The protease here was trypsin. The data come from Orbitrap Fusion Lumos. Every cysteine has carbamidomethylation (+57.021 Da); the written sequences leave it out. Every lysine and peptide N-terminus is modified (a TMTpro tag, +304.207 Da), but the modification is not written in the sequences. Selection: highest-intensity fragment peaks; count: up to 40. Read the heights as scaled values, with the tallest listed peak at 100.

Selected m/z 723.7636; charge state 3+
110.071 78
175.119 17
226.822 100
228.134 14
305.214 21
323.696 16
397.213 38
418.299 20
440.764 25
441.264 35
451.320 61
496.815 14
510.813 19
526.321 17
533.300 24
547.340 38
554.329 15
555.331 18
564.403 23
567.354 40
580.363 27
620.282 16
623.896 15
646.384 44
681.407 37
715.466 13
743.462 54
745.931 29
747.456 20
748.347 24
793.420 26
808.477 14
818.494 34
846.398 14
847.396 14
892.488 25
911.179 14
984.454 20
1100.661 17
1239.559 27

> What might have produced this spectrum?
RPYSVILLDEVEK
Match confidence: almost certain
Other contenders: nothing close

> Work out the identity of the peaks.
mz,ion
305.214,intact tag
451.320,y1
510.813,b6++
567.354,b7++
580.363,y2
623.896,b8++
681.407,b9++
745.931,b10++

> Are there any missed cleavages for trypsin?
There are none.